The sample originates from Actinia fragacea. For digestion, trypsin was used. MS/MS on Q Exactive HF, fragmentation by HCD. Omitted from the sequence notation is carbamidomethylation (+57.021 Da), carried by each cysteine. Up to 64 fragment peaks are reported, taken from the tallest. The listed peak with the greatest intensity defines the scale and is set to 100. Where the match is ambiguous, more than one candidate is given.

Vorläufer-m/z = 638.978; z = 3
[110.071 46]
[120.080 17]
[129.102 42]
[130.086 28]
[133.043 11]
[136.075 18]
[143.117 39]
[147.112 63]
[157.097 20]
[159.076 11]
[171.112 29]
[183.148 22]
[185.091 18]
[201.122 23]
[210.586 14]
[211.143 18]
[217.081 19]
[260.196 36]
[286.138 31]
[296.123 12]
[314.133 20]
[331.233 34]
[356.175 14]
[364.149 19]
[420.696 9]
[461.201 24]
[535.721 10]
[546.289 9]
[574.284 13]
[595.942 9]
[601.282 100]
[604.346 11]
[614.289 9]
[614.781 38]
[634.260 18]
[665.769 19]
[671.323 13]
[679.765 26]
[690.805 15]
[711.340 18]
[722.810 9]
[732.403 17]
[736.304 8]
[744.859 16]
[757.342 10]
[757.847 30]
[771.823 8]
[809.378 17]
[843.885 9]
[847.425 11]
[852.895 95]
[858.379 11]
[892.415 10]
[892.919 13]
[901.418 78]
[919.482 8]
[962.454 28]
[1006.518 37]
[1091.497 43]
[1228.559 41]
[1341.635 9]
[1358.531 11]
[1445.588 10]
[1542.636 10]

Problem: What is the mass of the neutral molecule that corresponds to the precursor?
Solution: Result 1913.912 Da; calc: (m/z − 1.00728) × 3.

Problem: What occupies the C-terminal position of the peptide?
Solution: Lysine [K].

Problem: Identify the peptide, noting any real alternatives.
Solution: IPSEFLHEDDQCIAIK (0.99)

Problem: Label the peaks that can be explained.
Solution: 110.071 imm(H), 120.080 imm(F), 129.102 y1-H2O+, 130.086 y1-NH3+, 133.043 imm(C(cam)), 147.112 y1+, 157.097 int PS-CO, 183.148 a2+, 185.091 int PS, 211.143 b2+, 217.081 int SE, 260.196 y2+, 296.123 int PSE-H2O, 314.133 int PSE, 331.233 y3+, 364.149 int SEF, 461.201 int PSEF, 546.289 a5+, 574.284 b5+, 601.282 y15+++, 604.346 y5+, 614.781 y10++, 671.323 y11++, 711.340 int PSEFLH, 732.403 y6+, 736.304 b12++, 744.859 y12++, 809.378 y13++, 843.885 y14-H2O++, 847.425 y7+, 852.895 y14++, 892.415 y15-H2O++, 892.919 y15-H2O++ M+1, 901.418 y15++, 962.454 y8+, 1091.497 y9+, 1228.559 y10+, 1341.635 y11+